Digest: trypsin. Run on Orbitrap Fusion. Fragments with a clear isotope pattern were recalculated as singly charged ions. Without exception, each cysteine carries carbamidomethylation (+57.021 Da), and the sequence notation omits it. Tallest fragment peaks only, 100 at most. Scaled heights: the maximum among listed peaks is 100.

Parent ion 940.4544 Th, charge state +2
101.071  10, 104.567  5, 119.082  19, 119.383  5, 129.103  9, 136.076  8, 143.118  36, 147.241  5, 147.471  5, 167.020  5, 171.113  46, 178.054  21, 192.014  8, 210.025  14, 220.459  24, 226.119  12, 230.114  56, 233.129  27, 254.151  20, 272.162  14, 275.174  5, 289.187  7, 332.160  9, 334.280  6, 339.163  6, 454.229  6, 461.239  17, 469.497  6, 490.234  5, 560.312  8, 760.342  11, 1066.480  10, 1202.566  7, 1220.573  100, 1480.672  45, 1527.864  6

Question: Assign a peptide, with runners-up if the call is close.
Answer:
* AVTQPYPGAFCQVGEQK, probability 99%

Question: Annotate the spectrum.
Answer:
  101.071 imm. Q
  129.103 y1-H2O
  136.076 imm. Y
  143.118 a2
  171.113 b2
  226.119 internal-QP
  230.114 internal-TQ
  254.151 b3-H2O
  272.162 b3
  275.174 y2
  461.239 y4
  490.234 internal-TQPY
  560.312 y5
  1066.480 y9
  1202.566 y11-H2O
  1220.573 y11
  1480.672 y13

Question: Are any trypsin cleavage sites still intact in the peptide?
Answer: No.

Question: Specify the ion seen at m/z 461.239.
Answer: Ion y4 is the peak at m/z 461.239: the last 4 residues (GEQK), charge 1+.